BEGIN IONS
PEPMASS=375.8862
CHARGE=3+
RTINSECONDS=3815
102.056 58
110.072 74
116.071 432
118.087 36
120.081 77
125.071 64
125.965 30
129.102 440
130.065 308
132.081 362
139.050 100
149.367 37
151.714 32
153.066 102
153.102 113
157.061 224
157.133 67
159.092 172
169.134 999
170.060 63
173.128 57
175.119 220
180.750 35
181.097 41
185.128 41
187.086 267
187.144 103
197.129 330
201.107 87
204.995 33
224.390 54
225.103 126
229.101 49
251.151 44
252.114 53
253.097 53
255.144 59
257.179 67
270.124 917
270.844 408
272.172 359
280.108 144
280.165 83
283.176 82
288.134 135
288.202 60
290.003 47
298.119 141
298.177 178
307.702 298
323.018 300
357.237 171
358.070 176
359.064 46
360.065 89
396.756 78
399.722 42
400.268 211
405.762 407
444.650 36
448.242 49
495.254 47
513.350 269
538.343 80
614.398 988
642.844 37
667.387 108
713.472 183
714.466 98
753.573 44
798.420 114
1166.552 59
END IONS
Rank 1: EWPVTLKPR (0.99)
Mass error: +2.3 ppm
Backbone bonds with an ion: 7 of 8
Precursor neutral mass: 1124.637 Da
Fragment annotation:
102.056	a(1)
159.092	imm(W)
175.119	y(1)
255.144	y(2)-NH3
257.179	y(4)²⁺
270.844	y(7)³⁺
272.172	y(2)
280.165	int(PVT-H2O)
288.134	a(2)
298.119	b(2)-H2O
298.177	int(PVT)
307.702	y(5)²⁺
357.237	y(6)²⁺
396.756	y(7)-H2O²⁺
400.268	y(3)
405.762	y(7)²⁺
513.350	y(4)
614.398	y(5)
713.472	y(6)

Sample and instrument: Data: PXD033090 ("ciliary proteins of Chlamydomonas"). The biological material was derived from Chlamydomonas reinhardtii. Recorded for this sample: strain: 21gr (CC-1690, mt+); genotype: wild type; material: cilia. Peptides were produced with trypsin as the protease. Instrument: Q Exactive HF; fragmentation: HCD.